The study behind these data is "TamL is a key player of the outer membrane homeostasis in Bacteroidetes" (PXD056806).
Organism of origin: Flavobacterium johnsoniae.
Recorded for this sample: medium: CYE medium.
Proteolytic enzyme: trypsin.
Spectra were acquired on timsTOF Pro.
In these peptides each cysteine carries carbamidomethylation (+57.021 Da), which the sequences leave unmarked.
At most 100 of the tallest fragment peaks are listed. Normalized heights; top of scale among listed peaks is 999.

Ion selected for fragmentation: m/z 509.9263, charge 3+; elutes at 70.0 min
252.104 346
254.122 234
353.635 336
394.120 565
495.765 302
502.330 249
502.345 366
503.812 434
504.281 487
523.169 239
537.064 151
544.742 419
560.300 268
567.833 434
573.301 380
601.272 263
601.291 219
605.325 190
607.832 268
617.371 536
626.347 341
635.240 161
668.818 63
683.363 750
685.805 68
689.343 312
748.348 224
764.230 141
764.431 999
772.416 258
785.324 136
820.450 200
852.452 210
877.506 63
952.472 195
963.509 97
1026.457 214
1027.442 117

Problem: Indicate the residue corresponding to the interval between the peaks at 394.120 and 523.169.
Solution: The match is glutamate (E): gap 129.049, residue mass 129.043.

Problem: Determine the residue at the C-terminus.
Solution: Arginine [R].

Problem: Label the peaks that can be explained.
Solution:
m/z 502.330: y(4)
m/z 617.371: y(5)
m/z 764.431: y(6)
m/z 877.506: y(7)
m/z 567.833: y(9)^2
m/z 394.120: b(3)
m/z 523.169: b(4)
m/z 1026.457: b(8)
m/z 668.818: b(11)-NH3^2
m/z 504.281: internal KIFD

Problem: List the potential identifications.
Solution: YDDEKIFDITLR
Confidence in the match: 0.99

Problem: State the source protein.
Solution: Cobalt-zinc-cadmium resistance protein CzcA (SAMN05444388_10749, A0A1M5QJB6), residues 756 to 767; it is shared, with other genes numbering 1.

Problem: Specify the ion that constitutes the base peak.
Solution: The peak at m/z 764.431 is y(6): the last 6 residues (FDITLR), charge 1+.

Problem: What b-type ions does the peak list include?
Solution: b3, b4 and b8.